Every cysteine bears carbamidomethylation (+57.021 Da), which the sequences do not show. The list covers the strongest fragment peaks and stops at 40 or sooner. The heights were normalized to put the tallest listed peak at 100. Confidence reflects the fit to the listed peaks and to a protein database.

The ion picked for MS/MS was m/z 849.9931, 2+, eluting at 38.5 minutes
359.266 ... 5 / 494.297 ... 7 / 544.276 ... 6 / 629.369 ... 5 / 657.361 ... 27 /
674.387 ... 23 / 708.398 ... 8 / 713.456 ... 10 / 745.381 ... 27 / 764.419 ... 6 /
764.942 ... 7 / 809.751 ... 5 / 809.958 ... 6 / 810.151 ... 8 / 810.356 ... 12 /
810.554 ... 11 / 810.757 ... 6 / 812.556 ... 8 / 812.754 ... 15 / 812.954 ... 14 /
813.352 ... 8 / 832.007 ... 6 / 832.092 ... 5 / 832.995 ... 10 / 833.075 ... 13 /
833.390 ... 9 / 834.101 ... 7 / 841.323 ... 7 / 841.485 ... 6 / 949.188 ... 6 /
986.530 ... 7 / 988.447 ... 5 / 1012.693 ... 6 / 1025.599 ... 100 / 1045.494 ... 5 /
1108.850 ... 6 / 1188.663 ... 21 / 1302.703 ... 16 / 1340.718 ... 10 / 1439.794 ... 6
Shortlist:
1) AVLLNYPTNPTGVVLK	0.99
Modified residues: none; Molecular formula: C79H131N19O22; Calculated mass: 1697.9716 Da; Precursor mass error: +0.0 ppm; Matched intensity: 53%; Order not fixed by the main ion series: A1-V2, P7-N9, P10-V13, L15-K16
Matched peaks: [(359.266, "y3"), (494.297, "b5-NH3"), (657.361, "b6-NH3"), (674.387, "b6"), (708.398, "y13(2+)"), (713.456, "y7"), (764.942, "y14(2+)"), (841.485, "prec-NH3(2+)"), (986.530, "b9"), (1025.599, "y10"), (1188.663, "y11"), (1302.703, "y12"), (1340.718, "b13"), (1439.794, "b14")]

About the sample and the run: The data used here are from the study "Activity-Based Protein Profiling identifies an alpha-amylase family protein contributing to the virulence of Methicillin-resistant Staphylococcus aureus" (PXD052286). The sample comes from Staphylococcus aureus. Activity-based protein profiling was used to find active retaining glycosidases in methicillin-resistant Staphylococcus aureus as possible drug targets. Live USA300 JE2 cells were labelled with a cocktail of three biotinylated glycosidase probes or with DMSO vehicle, in three biological replicates, and the probe-bound proteins were enriched on streptavidin and identified by LC-MS/MS. Candidate enzymes were then tested by CRISPRi silencing for growth, biofilm formation and virulence. The sample: strain: USA300 JE2; material: cells; medium: tryptic soy agar with 100 mM MgCl2; time: 24 h growth; extract: streptavidin enrichment of probe-labelled proteins. Proteolysis: trypsin. How were the spectra acquired? On LTQ Orbitrap, using CID.